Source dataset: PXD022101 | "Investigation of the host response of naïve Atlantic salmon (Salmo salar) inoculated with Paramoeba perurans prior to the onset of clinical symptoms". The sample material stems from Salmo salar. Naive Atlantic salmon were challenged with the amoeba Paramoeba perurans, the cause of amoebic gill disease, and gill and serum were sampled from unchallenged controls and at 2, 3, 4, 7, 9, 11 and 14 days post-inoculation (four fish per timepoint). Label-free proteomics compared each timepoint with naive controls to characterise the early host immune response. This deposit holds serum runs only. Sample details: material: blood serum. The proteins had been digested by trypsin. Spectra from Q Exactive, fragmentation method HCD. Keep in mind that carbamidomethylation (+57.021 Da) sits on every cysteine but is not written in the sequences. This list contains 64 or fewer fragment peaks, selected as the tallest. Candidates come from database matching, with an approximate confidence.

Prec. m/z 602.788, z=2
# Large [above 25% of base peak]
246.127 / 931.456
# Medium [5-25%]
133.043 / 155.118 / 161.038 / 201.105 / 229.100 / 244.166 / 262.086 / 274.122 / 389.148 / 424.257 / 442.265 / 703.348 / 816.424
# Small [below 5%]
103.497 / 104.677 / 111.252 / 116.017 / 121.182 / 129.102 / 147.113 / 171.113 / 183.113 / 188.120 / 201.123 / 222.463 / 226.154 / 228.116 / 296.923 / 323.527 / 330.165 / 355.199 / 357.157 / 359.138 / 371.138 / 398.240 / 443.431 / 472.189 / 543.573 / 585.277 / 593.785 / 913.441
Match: CIDITCPTPK
Estimated probability: 0.99
Chemical formula: C50H85N13O17S2
Cleavages seen: 6 of 9
Protein match: C4b-binding protein alpha chain-like isoform X1 (LOC106612146, A0ABM3FA09)
Position in protein: 205-214
Observed mass: 1203.561 Da
Residues whose order the peaks leave open: C1-I2, T5-C6, P7-T8
Ion assignments:
mz,ion
129.10,y1-H2O
133.04,a1
147.11,y1
226.15,y2-H2O
244.17,y2
246.13,a2
262.09,int. TC
274.12,b2
330.17,int. DIT
359.14,int. TCP
371.14,b3-H2O
389.15,b3
424.26,y4-H2O
442.27,y4
585.28,b5-H2O
593.79,p-H2O^2
703.35,y6
816.42,y7
913.44,y8-H2O
931.46,y8